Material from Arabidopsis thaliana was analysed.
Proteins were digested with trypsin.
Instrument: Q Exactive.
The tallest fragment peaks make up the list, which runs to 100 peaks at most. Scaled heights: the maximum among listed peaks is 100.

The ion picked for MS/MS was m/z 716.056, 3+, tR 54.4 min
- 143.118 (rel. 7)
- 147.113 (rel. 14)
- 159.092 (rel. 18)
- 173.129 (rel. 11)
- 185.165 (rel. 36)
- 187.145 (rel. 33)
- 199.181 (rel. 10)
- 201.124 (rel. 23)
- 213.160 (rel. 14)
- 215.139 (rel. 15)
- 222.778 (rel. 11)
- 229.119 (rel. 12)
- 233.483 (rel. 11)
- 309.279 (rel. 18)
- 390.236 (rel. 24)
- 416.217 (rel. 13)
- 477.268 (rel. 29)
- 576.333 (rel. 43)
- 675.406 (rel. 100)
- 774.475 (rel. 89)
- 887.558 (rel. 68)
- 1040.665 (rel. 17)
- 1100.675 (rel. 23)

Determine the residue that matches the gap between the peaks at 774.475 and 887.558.
The gap is 113.083, which matches leucine or isoleucine (L/I), residue mass 113.084.

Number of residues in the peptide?
Number of residues: 21.

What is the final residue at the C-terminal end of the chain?
K = lysine.

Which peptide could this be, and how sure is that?
TINSVESWEGGVLVVVSGSVK
Confidence: 0.90
Alternative assignments: none

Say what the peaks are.
  147.11 y1
  390.24 y4
  477.27 y5
  576.33 y6
  675.41 y7
  774.48 y8
  887.56 y9
  1100.68 y12
  215.14 b2
  416.22 b4
  187.15 a2
  185.17 int VL-CO
  201.12 int VE-CO
  213.16 int VL
  229.12 int VE
  159.09 imm(W)

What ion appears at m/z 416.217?
Peak at m/z 416.217, assigned b4: the first 4 residues (TINS), charge 1+.

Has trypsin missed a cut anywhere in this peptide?
The peptide contains none.

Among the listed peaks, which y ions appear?
y1, y4, y5, y6, y7, y8, y9 and y12.

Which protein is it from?
Uncharacterized protein (AN1_LOCUS24596, A0A5S9YAR6), residues 78 to 98; number of other genes with the same peptide: 3.